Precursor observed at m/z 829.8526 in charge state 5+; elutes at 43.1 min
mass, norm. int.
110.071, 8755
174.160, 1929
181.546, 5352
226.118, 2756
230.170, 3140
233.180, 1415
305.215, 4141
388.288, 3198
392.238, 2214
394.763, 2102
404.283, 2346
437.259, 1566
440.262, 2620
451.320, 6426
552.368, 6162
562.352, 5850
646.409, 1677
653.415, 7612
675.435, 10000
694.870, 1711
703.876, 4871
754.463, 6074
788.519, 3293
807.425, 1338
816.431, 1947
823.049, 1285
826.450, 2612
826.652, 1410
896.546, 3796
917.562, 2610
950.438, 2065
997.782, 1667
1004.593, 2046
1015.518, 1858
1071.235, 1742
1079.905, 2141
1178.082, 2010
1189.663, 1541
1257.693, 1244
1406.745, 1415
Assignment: (tmtpro)-VSALIESLNQK(tmtpro)PQSTGDHPQPTDTTHTTTK(tmtpro), probability 90%
PTMs: a TMTpro tag on the N-terminus, a TMTpro tag on K11 and a TMTpro tag on K30
Theoretical neutral mass: 4144.2222 Da
Matched intensity: 70%
Backbone bonds with an ion: 13 of 29
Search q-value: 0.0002
Residues the ladder does not order: S2-A3, L8-K11, P12-H18, P19-Q20, P21-H26
What each peak is: 451.320 is y1; 552.368 is y2; 653.415 is y3; 754.463 is y4; 1406.745 is y10; 703.876 is y10++; 816.431 is y12++; 404.283 is b1; 562.352 is b3; 675.435 is b4; 788.519 is b5; 917.562 is b6; 1004.593 is b7; 896.546 is b11++; 1257.693 is b18++; 437.259 is y5-H2O++; 694.870 is y10-H2O++; 807.425 is y12-H2O++; 826.450 is precursor-NH3^5; 226.118 is int(PQ); 110.071 is H immonium; 305.215 is tag ion; 826.652 is precursor-NH3^5 iso1

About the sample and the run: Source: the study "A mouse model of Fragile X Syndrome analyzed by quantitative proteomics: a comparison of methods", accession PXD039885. organism=Mus musculus. Cryopulverized cerebellum lysed by sonication, DTT/CAA, SP3 cleanup and on-bead Trypsin/LysC digestion; TMTpro labeling and high pH reverse phase fractionation; EASY-nLC 1200, 50 cm EASY-Spray column, Orbitrap Eclipse with MS2, SPS-MS3 or RTS-MS3 acquisition. Digestion of the proteins employed trypsin. Note that the data were acquired on Orbitrap Eclipse with HCD fragmentation.